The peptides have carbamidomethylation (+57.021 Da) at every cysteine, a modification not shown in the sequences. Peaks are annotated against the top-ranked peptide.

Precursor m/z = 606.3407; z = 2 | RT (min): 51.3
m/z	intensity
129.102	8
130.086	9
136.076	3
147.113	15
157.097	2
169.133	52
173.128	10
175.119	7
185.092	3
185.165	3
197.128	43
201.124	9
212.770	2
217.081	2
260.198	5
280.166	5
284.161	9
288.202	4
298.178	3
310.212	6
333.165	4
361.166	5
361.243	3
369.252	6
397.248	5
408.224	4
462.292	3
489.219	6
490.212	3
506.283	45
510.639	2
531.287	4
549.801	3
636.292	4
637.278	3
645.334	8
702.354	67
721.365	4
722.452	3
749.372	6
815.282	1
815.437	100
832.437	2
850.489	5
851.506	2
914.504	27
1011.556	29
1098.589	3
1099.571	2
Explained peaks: y1 175.12, y4 531.29, y5 645.33, y6 702.35, y7 815.44, y7 2+ 408.22, y8 914.50, y9 1011.56, y9 2+ 506.28, y10 1098.59, y10 2+ 549.80, b2 201.12, b3 298.18, b4 397.25, b3-H2O 280.17, a2 173.13, a4 369.25, int(SP-CO) 157.10, int(PV-CO) 169.13, int(SP) 185.09, int(PV) 197.13, int(SPV) 284.16, int(PVI) 310.21
Leading candidate: ISPVIGNEQVR
Match confidence: confident, 99%
Modified residues: none
Formula: C52H90N16O17
Calculated mass: 1210.6670 Da
Error: -0.1 ppm
Backbone bonds with an ion: 8 of 10
Precursor neutral mass: 1210.667 Da

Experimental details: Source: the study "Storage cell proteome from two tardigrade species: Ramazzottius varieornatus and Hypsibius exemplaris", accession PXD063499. The study's record names Ramazzottius varieornatus and Hypsibius exemplaris. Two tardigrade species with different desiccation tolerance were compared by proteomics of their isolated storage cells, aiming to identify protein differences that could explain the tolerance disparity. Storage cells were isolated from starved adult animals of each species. Conditions of this sample: material: storage cells; treatment: starved 48 h. Proteolytic enzyme: trypsin. The peptide ions were fragmented by HCD; the mass spectrometer was Orbitrap Exploris 480.